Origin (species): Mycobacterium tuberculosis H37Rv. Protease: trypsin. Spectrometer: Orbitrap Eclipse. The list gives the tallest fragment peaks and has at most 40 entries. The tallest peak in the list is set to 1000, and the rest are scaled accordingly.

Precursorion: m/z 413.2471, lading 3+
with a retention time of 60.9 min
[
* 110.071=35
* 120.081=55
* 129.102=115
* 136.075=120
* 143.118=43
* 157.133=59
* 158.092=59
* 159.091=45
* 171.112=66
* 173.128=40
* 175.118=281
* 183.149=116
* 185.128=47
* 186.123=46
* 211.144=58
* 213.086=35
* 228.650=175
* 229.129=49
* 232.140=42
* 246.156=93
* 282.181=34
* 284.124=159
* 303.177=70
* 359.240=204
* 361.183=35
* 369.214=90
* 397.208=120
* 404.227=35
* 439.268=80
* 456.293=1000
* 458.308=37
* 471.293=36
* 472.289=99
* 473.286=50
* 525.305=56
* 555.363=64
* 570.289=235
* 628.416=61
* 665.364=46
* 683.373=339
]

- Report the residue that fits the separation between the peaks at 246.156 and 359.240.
  A gap of 113.084 fits leucine or isoleucine (L/I), residue mass 113.084.

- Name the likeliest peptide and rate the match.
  {"TGKPDALVPLAR": "99%"}

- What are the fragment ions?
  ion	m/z
internal-AL-CO	157.133
y1-NH3	158.092
y1	175.118
internal-PL-CO	183.149
internal-AL	185.128
internal-GK	186.123
internal-PL	211.144
internal-PD	213.086
y4++	228.650
y2-NH3	229.129
y2	246.156
internal-PLA	282.181
internal-PDA	284.124
y3	359.240
internal-PDAL	397.208
y4-NH3	439.268
y4	456.293
y5	555.363
b6	570.289
b7-H2O	665.364
b7	683.373

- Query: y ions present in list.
  y1, y2, y3, y4 and y5.

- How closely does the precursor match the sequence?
  The expected m/z is 413.2470, making the error +0.4 ppm.

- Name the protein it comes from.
  OXPP cycle protein OpcA (opcA, O06813), residues 259 to 270.